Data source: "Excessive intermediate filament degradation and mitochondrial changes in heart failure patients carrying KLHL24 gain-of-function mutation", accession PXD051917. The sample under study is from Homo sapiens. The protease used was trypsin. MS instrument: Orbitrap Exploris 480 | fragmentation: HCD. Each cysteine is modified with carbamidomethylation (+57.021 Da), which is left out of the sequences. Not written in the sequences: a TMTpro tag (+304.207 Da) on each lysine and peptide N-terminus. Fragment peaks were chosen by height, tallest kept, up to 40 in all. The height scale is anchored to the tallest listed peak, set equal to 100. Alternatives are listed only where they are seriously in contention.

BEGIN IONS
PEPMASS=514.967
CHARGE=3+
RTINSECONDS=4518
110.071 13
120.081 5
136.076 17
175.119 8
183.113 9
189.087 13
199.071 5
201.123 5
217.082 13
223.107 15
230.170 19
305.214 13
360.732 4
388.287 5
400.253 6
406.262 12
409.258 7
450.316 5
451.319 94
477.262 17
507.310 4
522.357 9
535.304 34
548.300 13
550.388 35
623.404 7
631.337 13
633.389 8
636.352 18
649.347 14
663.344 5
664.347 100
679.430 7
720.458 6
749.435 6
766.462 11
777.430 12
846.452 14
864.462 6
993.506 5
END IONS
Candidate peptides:
1. TEEISEVK (confident, 99%)
Mods: only the fixed ones | Share of listed intensity explained: 68% | Cleavages seen: 7 of 7 | Species: Homo sapiens | Precursor neutral mass: 1541.879 Da | Order taken from the database: none
Annotated peaks:
m/z 451.319: y1
m/z 550.388: y2
m/z 679.430: y3
m/z 766.462: y4
m/z 406.262: b1
m/z 535.304: b2
m/z 664.347: b3
m/z 777.430: b4
m/z 864.462: b5
m/z 993.506: b6
m/z 749.435: y4-17
m/z 846.452: b5-18
m/z 507.310: a2
m/z 636.352: a3
m/z 183.113: internal IS-18
m/z 189.087: internal SE-28
m/z 199.071: internal SE-18
m/z 201.123: internal IS
m/z 217.082: internal SE
m/z 305.214: tag ion
Another precursor seems to contribute: GDATVSYEDPPTAK (4+, m/z 515.53): b2 477.262, y2 522.357, b3 548.300, y3 623.404, b4 649.347, y4 720.458